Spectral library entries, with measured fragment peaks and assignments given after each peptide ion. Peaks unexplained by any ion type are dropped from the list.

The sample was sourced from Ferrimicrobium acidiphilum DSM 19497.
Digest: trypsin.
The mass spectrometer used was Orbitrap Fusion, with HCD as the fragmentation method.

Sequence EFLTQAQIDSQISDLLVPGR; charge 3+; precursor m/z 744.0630
216.097 6 internal-SQ
277.119 15 b_2+
312.169 6 y_3-NH3+
316.151 10 internal-IDS
329.194 100 y_3+
372.193 6 b_3-H2O+
390.205 7 b_3+
428.264 53 y_4+
444.210 9 internal-QIDS
473.240 7 b_4-H2O+
541.348 56 y_5+
619.307 10 b_5+
654.432 24 y_6+
672.334 18 b_6-H2O+
690.349 14 b_6+
769.456 29 y_7+
818.408 19 b_7+
856.491 92 y_8+
903.491 7 a_8+
913.477 13 b_8-H2O+
931.490 19 b_8+
969.577 21 y_9+
1046.521 15 b_9+
1261.620 16 b_11+
1299.703 8 y_12+
1576.743 10 b_14+
1577.746 12 b_14+ isotope
Assignment confidence: 0.99

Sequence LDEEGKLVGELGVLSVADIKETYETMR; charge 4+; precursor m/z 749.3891
175.120 2 y_1+
186.124 3 internal-GK
187.071 3 internal-EG
201.123 8 a_2+
229.118 15 b_2+
270.180 3 internal-LVG
286.142 3 internal-VGE
371.229 4 internal-IKE
407.206 3 y_3+
487.207 4 b_4+
529.252 5 y_8++
535.773 8 b_10++
585.797 14 y_9++
592.314 4 b_11++
592.815 4 b_11++ isotope
620.827 12 b_12++
643.313 4 y_10++
670.363 7 b_13++
672.326 5 b_6+
678.829 23 y_11++
699.321 5 y_5+
728.362 22 y_12++
762.877 3 y_13-H2O++
763.364 4 y_13-NH3++
771.879 85 y_13++
785.408 9 b_7+
800.369 6 y_6+
817.781 4 y_22+++
819.422 4 y_14-H2O++
828.421 100 y_14++
836.788 7 y_23+++
877.957 22 y_15++
879.805 8 y_24+++
884.474 12 b_8+
897.452 4 y_16-H2O++
906.466 98 y_16++
922.813 22 y_25+++
929.405 18 y_7+
941.491 6 b_9+
961.157 24 y_26+++
963.012 17 y_17++
1052.540 3 b_10-H2O+
1056.041 20 y_19++
1057.503 19 y_8+
1070.541 31 b_10+
1105.578 6 y_20++
1162.117 4 y_21++
1170.594 6 y_9+
1183.623 8 b_11+
1240.645 29 b_12+
1285.602 8 y_10+
1339.712 10 b_13+
1356.657 9 y_11+
1542.738 4 y_13+
Assignment confidence: 0.99